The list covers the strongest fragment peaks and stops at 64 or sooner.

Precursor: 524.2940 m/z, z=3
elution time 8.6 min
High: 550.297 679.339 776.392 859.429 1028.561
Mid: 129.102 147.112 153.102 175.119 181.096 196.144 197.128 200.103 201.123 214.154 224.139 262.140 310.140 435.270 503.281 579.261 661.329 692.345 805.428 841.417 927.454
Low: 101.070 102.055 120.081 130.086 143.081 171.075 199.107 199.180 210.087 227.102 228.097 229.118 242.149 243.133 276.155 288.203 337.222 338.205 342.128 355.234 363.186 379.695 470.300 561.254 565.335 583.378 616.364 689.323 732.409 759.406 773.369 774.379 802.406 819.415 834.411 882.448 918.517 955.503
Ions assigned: 147.112 = y1; 276.155 = y2; 503.281 = y4; 616.364 = y5; 470.300 = b4; 583.378 = b5; 955.503 = b8; 129.102 = y1-H2O; 130.086 = y1-NH3; 101.070 = Imm-Q; 102.055 = Imm-E
Proposed sequence: KVEILENEIVQEK
Reliability: 90%
PTMs: none | Elemental formula: C69H119N17O24 | Calculated monoisotopic mass: 1569.8614 Da | Precursor neutral mass: 1569.860 Da

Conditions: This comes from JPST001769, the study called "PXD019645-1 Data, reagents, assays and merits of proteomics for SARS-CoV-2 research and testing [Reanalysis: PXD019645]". Proteolysis: trypsin. Data acquired on Orbitrap Fusion Lumos.